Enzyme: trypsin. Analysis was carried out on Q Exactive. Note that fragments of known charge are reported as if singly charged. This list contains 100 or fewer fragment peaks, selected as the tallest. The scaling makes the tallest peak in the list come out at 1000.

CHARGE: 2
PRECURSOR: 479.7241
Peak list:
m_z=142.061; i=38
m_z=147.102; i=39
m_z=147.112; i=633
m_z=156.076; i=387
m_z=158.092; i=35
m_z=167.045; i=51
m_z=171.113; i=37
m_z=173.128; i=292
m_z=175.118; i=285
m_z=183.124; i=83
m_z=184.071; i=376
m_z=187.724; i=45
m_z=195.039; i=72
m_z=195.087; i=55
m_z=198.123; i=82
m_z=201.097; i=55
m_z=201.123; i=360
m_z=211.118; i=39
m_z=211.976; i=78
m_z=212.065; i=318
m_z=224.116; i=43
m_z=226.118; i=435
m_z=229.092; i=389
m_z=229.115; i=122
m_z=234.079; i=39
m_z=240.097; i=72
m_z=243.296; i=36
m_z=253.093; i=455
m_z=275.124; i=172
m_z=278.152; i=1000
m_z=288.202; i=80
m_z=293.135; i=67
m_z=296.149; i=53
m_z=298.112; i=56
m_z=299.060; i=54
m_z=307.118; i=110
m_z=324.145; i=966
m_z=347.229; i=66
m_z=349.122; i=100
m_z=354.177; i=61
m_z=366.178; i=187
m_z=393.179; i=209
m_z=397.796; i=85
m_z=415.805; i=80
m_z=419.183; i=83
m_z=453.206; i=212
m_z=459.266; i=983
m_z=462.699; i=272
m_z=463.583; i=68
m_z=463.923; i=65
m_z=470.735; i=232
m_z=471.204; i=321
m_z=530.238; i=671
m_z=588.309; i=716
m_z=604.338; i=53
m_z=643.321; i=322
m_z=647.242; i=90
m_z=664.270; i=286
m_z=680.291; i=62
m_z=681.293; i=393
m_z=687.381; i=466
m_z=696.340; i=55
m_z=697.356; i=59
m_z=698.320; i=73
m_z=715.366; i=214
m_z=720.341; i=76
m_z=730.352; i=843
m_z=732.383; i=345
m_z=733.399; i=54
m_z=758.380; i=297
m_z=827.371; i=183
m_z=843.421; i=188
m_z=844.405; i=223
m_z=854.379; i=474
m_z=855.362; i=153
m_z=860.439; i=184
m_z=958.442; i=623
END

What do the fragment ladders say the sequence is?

With a charge of 2+, the precursor at m/z 479.7241 amounts to 957.434 Da as a neutral molecule.

In the y series, reading runs from the C-terminus and begins at water plus a proton (19.018):
y1 147.112: +128.094 = K
y2 278.152: +131.040 = M
y3 393.179: +115.027 = D
y4 530.238: +137.059 = H
y5 643.321: +113.083 = L/I
y6 730.352: +87.031 = S
From the final y ion to the full peptide (MH+): 228.09 = a gap (could be M + P, or N + N, in either order)

b-ion ladder, read starting at the N-terminus, from a single proton (1.007):
b2 229.092: +228.085 = a gap (could be M + P, or N + N, in either order)
b? 681.293: +452.201 = a gap that this step does not resolve
Going from the last b ion to the whole peptide (MH+ minus water): 259.14 = a gap (could be K + M, in either order)

Putting the steps together: [228.085]SLHDMK. This is not a full sequence. I and L are not distinguished.

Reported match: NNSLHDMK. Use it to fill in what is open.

228.085: NN, 228.086 by calculation
Peptide mass: 957.434 Da (calculated).

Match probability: 99%
Labelled peaks:
mz,ion
147.112,y1
278.152,y2
393.179,y3
530.238,y4
643.321,y5
730.352,y6
229.092,b2
681.293,b6
827.371,y7-NH3
212.065,b2-NH3
298.112,b3-H2O
275.124,b5-NH3++
664.270,b6-NH3
201.097,a2
471.204,precursor-NH3++
958.442,precursor
366.178,internal LHD
453.206,internal SLHD